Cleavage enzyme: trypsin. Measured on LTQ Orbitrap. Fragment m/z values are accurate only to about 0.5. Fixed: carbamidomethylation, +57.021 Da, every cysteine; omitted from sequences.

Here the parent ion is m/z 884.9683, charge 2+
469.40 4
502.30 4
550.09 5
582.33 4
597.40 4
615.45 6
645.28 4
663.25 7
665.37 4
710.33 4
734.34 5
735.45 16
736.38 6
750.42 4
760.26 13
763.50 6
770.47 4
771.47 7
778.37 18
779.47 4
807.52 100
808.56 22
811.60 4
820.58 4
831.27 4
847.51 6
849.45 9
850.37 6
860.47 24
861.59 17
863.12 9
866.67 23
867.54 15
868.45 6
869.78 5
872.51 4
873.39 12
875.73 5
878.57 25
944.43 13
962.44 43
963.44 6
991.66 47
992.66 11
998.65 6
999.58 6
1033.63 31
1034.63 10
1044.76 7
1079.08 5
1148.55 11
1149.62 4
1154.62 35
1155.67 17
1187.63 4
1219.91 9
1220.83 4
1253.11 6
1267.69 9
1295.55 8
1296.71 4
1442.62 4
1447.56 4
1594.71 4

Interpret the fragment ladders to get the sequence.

Neutral mass 1767.922 Da (precursor m/z 884.9683, 2+).

y-ion ladder, read starting at the C-terminus, from H2O plus a proton (19.018):
y(n) 469.40: +450.38 = an open gap
y(n) 582.33: +112.93 = L/I
y(n) 710.33: +128.00 = K/Q
y(n) 807.52: +97.19 = P
y(n) 878.57: +71.05 = A
y(n) 991.66: +113.09 = L/I
y(n) 1154.62: +162.96 = Y
y(n) 1267.69: +113.07 = L/I
The last y ion falls 501.24 short of MH+, which corresponds to an open gap

b ladder (N-terminus first), start = proton (1.007):
b(n) 502.30: +501.29 = an open gap
b(n) 615.45: +113.15 = L/I
b(n) 778.37: +162.92 = Y
b(n) 962.44: +184.07 = a gap that may be A + L/I, or P + S (this step gives no order)
b(n) 1187.63: +225.19 = a gap that may be K/Q + P (this step gives no order)
b(n) 1447.56: +259.93 = a gap that may be E + M, or F + L/I, or L/I + M(+15.99), or P + Y (this step gives no order)
b(n) 1594.71: +147.15 = F
What is left from the last b ion to MH+ less water: 156.21 = R

The complement of y 469.40 lies 147.02 from b 1447.56: F

Combined: <gap 501.29>LYLAP(K/Q)LFFR. These steps give only the mass of each gap. L stands for leucine or isoleucine, which have the same mass.

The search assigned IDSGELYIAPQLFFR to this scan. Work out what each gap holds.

Gap 501.29 -> IDSGE (501.207)
Total: 1767.920 Da calculated, 1767.922 Da from the precursor.

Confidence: very strong
Annotated peaks: 469.40: y3 +FFR, 582.33: y4 +L, 710.33: y5 +Q, 807.52: y6 +P, 878.57: y7 +A, 991.66: y8 +I, 1154.62: y9 +Y, 1267.69: y10 +L, 502.30: b5, 615.45: b6 +L, 778.37: b7 +Y, 962.44: b9 +IA, 1187.63: b11 +PQ, 1447.56: b13 +LF, 1594.71: b14 +F, 860.47: y7-H2O, 597.40: b6-H2O, 760.26: b7-H2O, 873.39: b8-H2O, 944.43: b9-H2O, 750.42: a7, 779.47: b7 isotope, 808.56: y6 isotope, 861.59: y7-H2O isotope, 963.44: b9 isotope, 992.66: y8 isotope, 1155.67: y9 isotope